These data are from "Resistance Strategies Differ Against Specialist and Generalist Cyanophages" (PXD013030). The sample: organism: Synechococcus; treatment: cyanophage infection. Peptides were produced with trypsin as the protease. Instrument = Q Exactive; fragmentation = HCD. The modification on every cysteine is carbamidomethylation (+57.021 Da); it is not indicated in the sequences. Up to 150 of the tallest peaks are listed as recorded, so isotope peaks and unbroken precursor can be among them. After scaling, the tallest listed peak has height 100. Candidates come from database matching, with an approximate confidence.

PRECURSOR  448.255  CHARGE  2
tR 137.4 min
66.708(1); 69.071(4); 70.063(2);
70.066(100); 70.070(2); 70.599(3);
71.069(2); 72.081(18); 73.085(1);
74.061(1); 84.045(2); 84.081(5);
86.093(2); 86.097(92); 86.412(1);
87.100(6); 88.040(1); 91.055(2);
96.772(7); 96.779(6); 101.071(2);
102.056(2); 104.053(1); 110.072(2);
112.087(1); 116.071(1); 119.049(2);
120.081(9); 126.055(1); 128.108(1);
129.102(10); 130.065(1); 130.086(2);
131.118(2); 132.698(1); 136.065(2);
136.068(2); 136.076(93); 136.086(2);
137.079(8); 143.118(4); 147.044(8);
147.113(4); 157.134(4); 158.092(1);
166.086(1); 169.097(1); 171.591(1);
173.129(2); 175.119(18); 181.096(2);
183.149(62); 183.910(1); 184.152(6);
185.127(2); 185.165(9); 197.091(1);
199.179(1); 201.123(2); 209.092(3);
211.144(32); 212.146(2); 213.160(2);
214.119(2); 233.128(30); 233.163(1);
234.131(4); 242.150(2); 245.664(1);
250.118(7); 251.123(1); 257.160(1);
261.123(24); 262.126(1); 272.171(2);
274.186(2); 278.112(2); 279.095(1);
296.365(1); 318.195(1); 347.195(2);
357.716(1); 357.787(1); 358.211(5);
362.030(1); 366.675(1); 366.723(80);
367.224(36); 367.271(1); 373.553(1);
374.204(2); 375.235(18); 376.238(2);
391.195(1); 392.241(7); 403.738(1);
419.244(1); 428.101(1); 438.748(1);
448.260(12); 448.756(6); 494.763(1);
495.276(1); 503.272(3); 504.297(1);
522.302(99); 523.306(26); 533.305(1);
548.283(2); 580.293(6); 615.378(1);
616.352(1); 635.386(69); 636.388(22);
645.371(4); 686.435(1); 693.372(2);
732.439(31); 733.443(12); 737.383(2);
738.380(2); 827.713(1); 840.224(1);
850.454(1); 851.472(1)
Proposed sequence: YPIFTVR (prob. 99%)
Calculated monoisotopic mass: 894.4963 Da
Matched intensity: 82%
Cleavages seen: 6 of 6
Measured neutral mass: 894.495 Da
Stretches of unproven order: none
What each peak is:
* 175.12 = y1+
* 274.19 = y2+
* 375.24 = y3+
* 522.30 = y4+
* 635.39 = y5+
* 318.20 = y5++
* 732.44 = y6+
* 366.72 = y6++
* 261.12 = b2+
* 374.20 = b3+
* 158.09 = y1-NH3+
* 257.16 = y2-NH3+
* 358.21 = y3-NH3+
* 504.30 = y4-H2O+
* 357.72 = y6-H2O++
* 233.13 = a2+
* 173.13 = internal TV-CO
* 183.15 = internal PI-CO
* 201.12 = internal TV
* 211.14 = internal PI
* 70.07 = imm P
* 72.08 = imm V
* 74.06 = imm T
* 86.10 = imm L/I
* 112.09 = imm R-NH3
* 120.08 = imm F
* 136.08 = imm Y
* 71.07 = imm P isotope
* 73.09 = imm V isotope
* 87.10 = imm L/I isotope
* 137.08 = imm Y isotope
* 184.15 = internal PI-CO isotope
* 212.15 = internal PI isotope
* 234.13 = a2+ isotope
* 262.13 = b2+ isotope
* 367.22 = y6++ isotope
* 376.24 = y3+ isotope
* 523.31 = y4+ isotope
* 636.39 = y5+ isotope
* 733.44 = y6+ isotope